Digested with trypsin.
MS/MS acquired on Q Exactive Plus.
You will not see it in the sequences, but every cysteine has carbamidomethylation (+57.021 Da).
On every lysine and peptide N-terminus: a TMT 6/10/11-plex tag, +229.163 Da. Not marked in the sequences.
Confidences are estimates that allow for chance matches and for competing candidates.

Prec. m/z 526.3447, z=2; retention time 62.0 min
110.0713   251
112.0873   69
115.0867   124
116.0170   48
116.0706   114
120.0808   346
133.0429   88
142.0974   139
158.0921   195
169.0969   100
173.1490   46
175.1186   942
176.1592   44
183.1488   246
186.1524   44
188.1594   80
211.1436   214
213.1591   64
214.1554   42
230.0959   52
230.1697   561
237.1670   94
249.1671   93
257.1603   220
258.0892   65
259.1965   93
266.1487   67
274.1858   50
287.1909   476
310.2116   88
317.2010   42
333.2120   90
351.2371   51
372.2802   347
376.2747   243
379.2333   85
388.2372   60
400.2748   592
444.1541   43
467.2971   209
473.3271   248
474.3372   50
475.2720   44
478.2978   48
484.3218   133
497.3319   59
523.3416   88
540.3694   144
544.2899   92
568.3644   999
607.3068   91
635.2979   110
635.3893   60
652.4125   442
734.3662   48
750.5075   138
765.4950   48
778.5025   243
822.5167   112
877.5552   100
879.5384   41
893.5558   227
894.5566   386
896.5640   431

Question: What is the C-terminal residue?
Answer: Arginine, R.

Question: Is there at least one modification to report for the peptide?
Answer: Nope.

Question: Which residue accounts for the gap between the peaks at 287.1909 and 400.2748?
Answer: The gap equals 113.0839 and corresponds to leucine or isoleucine (L/I), which has a residue mass of 113.0841.

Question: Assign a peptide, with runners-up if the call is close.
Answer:
  GLPAPIVR: almost certain

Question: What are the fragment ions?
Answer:
imm. R-NH3: 112.0873
y1-NH3: 158.0921
internal PA: 169.0969
y1: 175.1186
internal LP-CO: 183.1488
internal LP: 211.1436
internal IV: 213.1591
whole tag: 230.1697
y2-NH3: 257.1603
a1: 259.1965
internal PAP: 266.1487
y2: 274.1858
b1: 287.1909
internal PIV: 310.2116
a2: 372.2802
internal LPAP: 379.2333
b2: 400.2748
y4-NH3: 467.2971
internal PAPIV: 478.2978
y4: 484.3218
b3: 497.3319
a4: 540.3694
b4: 568.3644
y6-NH3: 635.3893
y6: 652.4125
a6: 750.5075
y7: 765.4950
b6: 778.5025

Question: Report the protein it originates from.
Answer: Ig-like domain-containing protein (A0A3Q1M3L6), residues 233 to 240 (not unique: other genes encoding it, 2).

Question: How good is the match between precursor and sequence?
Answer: The m/z calculates to 526.3449, so the error is -0.4 ppm.